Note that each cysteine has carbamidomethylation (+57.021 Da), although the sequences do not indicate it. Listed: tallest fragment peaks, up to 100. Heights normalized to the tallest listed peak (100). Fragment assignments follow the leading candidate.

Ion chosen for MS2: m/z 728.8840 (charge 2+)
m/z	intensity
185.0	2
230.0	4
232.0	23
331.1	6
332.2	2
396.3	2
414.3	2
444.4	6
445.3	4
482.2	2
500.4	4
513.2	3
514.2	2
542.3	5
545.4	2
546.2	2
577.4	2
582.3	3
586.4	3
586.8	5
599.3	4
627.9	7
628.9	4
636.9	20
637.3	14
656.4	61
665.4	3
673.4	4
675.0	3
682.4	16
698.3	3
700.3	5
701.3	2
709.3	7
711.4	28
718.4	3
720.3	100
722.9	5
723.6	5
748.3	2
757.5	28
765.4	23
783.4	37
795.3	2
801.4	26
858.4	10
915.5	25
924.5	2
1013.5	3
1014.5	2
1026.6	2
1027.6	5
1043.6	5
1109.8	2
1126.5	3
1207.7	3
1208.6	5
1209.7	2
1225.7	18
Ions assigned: 232.0 -> y2 +GR, 331.1 -> y3 +V, 444.4 -> y4 +L, 656.4 -> y6 +PD, 757.5 -> y7 +T, 858.4 -> y8 +T, 915.5 -> y9 +G, 1043.6 -> y10 +Q, 586.4 -> y11++ +Q, 636.9 -> y12++ +T, 185.0 -> b2 +IA, 414.3 -> b4 +TQ, 599.3 -> b6 +QG, 700.3 -> b7 +T, 801.4 -> b8 +T, 1013.5 -> b10 +PD, 1126.5 -> b11 +L, 1225.7 -> b12 +V, 1026.6 -> y10-NH3, 396.3 -> b4-H2O, 582.3 -> b6-NH3, 682.4 -> b7-H2O, 783.4 -> b8-H2O, 1207.7 -> b12-H2O, 1208.6 -> b12-NH3, 720.3 -> prec-H2O++, 701.3 -> b7 13C, 1014.5 -> b10 13C, 1209.7 -> b12-NH3 13C
Hits:
#1 IATQQGTTPDLVGR | 99%
Calculated monoisotopic mass: 1455.7682 Da
Error: -10.1 ppm
Matched intensity: 73%
Bonds covered: 10 of 13
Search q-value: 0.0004
Source protein: Putative conserved protein UCP025560 (dsmv_0079, S7V564)
Protein's organism: Desulfococcus multivorans
Order not fixed by the main ion series: I1-A2, P9-D10, G13-R14

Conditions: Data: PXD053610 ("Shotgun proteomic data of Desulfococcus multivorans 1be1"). Taxon: Desulfococcus multivorans DSM 2059. Recorded for this sample: strain: 1be1 (DSM 2059); material: cells; extract: whole-cell lysate, tryptic digest (soluble proteins, shotgun). The digesting enzyme was trypsin. MS/MS acquired on Bruker Daltonics amaZon series. Expect fragment mass errors of up to 0.5 m/z.